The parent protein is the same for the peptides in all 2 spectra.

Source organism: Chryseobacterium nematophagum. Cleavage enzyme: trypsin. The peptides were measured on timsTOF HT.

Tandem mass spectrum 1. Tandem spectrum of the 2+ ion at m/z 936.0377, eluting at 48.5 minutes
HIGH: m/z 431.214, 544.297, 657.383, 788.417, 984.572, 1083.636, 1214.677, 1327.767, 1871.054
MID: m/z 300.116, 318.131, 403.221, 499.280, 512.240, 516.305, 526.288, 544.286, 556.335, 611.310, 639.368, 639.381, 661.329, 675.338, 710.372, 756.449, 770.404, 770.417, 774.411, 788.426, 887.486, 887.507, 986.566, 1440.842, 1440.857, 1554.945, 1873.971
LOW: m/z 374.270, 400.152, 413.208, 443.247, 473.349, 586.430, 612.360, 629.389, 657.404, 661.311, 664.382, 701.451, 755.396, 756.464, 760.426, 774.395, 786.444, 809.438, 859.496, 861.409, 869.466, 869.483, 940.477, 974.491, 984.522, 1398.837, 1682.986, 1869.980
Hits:
1) TSEIILMVPGEDIVVKK (secure)
Labelled peaks: [(300.116, "b3-H2O"), (318.131, "b3"), (374.270, "y3"), (403.221, "a4"), (413.208, "b4-H2O"), (431.214, "b4"), (443.247, "int. SEII"), (473.349, "y4"), (516.305, "a5"), (526.288, "b5-H2O"), (544.297, "b5"), (586.430, "y5"), (629.389, "a6"), (639.368, "b6-H2O"), (657.383, "b6"), (664.382, "y12²⁺"), (701.451, "y6"), (760.426, "a7"), (770.417, "b7-H2O"), (788.426, "b7"), (859.496, "a8"), (869.483, "b8-H2O"), (887.486, "b8"), (887.507, "y8"), (984.572, "y9"), (1083.636, "y10"), (1214.677, "y11"), (1327.767, "y12"), (1440.857, "y13"), (1682.986, "y15"), (1871.054, "precursor")]

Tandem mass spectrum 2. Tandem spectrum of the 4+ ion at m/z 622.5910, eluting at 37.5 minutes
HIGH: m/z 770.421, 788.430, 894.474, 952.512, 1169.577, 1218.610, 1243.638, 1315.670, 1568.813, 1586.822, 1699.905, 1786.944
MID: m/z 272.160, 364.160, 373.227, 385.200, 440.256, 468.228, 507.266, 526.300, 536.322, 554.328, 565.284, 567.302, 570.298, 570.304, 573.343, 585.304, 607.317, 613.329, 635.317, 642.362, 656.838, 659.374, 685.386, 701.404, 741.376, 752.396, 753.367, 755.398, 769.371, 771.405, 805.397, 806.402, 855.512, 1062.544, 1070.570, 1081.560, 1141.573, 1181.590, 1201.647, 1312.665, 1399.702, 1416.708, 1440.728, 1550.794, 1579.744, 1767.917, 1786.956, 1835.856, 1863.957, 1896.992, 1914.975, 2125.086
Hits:
1) MKITVQSIGLTPHEPLESHIEK (secure)
Labelled peaks: [(272.160, "int. GLT"), (364.160, "int. PHE"), (373.227, "b3"), (526.300, "y4"), (536.322, "b10²⁺"), (567.302, "y15³⁺"), (573.343, "b5"), (613.329, "y5"), (701.404, "b6"), (770.421, "b7-H2O"), (771.405, "b7-NH3"), (788.430, "b7"), (952.512, "y8"), (1081.560, "y9"), (1218.610, "y10"), (1315.670, "y11"), (1399.702, "y12-NH3"), (1416.708, "y12"), (1568.813, "y14-H2O"), (1586.822, "y14"), (1699.905, "y15"), (1786.944, "y16"), (1896.992, "y17-H2O"), (1914.975, "y17")]

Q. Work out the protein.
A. Ribosome-associated translation inhibitor RaiA (D1631_17150, A0A3M7L9B3).

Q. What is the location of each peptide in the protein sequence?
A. MKITVQSIGLTPHEPLESHIEK (1-22), TSEIILMVPGEDIVVKK (53-69).

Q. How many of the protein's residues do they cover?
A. Sequence coverage is 41% (39 of 96 residues).